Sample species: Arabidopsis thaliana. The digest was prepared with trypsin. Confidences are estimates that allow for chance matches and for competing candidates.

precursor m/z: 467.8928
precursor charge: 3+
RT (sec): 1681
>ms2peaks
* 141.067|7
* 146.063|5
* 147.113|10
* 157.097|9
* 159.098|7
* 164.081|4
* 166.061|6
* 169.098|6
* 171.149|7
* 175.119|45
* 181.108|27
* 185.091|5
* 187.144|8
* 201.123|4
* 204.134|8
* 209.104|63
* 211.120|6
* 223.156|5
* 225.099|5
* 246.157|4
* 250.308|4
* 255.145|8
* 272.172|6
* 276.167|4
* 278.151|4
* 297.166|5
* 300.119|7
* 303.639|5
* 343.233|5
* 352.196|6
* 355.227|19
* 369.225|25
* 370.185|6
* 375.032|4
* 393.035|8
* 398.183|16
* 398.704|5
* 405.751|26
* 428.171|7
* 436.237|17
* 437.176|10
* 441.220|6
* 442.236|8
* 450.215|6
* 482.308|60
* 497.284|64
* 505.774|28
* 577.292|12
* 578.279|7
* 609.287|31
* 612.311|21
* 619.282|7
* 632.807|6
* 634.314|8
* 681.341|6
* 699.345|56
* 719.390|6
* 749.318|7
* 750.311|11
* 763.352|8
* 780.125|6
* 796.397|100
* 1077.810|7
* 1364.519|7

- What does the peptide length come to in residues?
  Its length is 12 residues.

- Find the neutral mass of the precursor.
  Neutral mass: 1400.657 Da; formula: (m/z − 1.00728) × 3.

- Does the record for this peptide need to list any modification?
  The answer is no.

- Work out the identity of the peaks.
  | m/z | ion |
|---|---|
| 175.119 | y1 +R |
| 272.172 | y2 +P |
| 369.225 | y3 +P |
| 497.284 | y4 +Q |
| 612.311 | y5 +D |
| 699.345 | y6 +S |
| 796.397 | y7 +P |
| 398.704 | y7 2+ |
| 632.807 | y11 2+ |
| 209.104 | b2 +HA |
| 255.145 | y2-NH3 |
| 352.196 | y3-NH3 |
| 181.108 | a2 |
| 157.097 | int(PS-CO) |
| 169.098 | int(AP) |
| 185.091 | int(PS) |
| 300.119 | int(PSD) |
| 398.183 | int(PYH) |
| 437.176 | int(HPSD) |

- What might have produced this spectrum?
  1) HAPYHPSDQPPR | confident, 99%

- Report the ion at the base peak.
  m/z 796.397, ion y7, the last 7 residues (PSDQPPR), charge 1+.

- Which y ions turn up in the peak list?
  y1, y2, y3, y4, y5, y6, y7 and y11.

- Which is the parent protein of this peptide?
  Protein EMSY-LIKE 4 (EML4, Q08A72), residues 215 to 226 (other genes whose proteins hold it: 3).

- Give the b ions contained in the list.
  b2.